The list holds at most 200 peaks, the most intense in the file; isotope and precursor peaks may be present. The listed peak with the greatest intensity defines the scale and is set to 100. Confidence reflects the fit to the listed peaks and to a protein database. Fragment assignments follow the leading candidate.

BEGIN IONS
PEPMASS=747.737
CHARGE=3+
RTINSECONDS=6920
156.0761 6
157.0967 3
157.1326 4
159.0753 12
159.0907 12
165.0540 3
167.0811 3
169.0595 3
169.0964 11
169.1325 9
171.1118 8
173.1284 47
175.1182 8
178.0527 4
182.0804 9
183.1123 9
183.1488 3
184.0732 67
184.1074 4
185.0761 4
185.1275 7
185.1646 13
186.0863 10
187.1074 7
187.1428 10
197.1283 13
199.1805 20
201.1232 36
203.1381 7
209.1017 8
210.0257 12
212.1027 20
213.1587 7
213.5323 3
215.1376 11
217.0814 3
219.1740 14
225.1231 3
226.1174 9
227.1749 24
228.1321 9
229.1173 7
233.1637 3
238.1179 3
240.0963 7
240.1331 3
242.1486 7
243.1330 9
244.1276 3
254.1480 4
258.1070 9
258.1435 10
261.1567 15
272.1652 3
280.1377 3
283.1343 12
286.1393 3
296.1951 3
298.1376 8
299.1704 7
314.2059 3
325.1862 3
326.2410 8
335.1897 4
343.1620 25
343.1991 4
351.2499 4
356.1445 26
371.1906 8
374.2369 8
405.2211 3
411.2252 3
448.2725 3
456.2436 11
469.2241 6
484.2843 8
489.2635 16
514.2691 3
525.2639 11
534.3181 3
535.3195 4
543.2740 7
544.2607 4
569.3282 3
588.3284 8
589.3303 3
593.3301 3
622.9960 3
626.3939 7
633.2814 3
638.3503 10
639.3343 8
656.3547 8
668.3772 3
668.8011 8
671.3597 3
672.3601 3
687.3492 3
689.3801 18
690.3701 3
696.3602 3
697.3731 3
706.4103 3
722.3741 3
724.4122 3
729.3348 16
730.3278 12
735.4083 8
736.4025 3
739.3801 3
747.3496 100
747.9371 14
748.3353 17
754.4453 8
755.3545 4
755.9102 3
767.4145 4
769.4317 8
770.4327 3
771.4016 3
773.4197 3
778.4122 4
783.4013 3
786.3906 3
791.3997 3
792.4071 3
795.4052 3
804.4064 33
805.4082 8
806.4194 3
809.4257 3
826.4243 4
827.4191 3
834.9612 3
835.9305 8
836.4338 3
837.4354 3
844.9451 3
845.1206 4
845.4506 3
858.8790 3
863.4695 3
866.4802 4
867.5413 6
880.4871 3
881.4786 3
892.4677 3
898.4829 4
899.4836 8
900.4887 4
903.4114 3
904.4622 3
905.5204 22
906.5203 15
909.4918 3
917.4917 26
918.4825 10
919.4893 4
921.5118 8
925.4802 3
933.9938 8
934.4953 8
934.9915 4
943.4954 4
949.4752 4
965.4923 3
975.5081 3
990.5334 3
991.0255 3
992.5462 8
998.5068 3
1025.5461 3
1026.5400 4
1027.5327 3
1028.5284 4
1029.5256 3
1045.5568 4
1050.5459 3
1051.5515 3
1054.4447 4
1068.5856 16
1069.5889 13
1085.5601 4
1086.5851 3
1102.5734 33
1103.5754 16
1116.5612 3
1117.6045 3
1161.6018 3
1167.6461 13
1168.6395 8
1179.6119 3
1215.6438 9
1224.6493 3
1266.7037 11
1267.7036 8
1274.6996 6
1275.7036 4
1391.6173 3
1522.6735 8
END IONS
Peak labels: y2 +NK (261.16) | y3 +L (374.24) | y4 +D (489.26) | y5 +V (588.33) | y6 +T (689.38) | y7 +D (804.41) | y8 +L (917.49) | y9 +Q (1045.56) | y10 +G (1102.57) | y11 +L (1215.64) | b2 +SI (201.12) | b3 +I (314.21) | b5 +ND (543.27) | b6 +L (656.35) | b7 +L (769.43) | b8 +E (898.48) | b9 +Q (1026.54) | y2-NH3 (244.13) | y6-H2O (671.36) | y7-H2O (786.39) | y8-H2O (899.48) | y9-NH3 (1028.53) | y9-H2O^2 (514.27) | y10-NH3 (1085.56) | y19-H2O^2 (1068.59) | b2-H2O (183.11) | b3-H2O (296.20) | b4-NH3 (411.23) | b5-H2O (525.26) | b6-H2O (638.35) | b6-NH3 (639.33) | b8-H2O (880.49) | b11-NH3 (1179.61) | a2 (173.13) | internal-QLG (299.17) | internal-IND (343.16) | internal-LEQ (371.19) | internal-IIND (456.24) | y5 iso1 (589.33) | b7 iso1 (770.43) | y7 iso1 (805.41) | y8-H2O iso1 (900.49) | y9-NH3 iso1 (1029.53) | y10 iso1 (1103.58)
Best hit: SIINDLLEQLGQLDTVDLNK [confident]
Modified residues: none
Monoisotopic mass: 2240.1900 Da
Share of listed intensity explained: 30%
Taxon: Homo sapiens
Measured neutral mass: 2240.189 Da

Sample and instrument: Organism(s): Homo sapiens. Experimental condition: material: lung tissue; clinical group: adjacent non-malignant lung tissue; method: nanoLC-MS/MS, Q Exactive Plus, data-dependent, label-free. MS/MS fragmentation: HCD.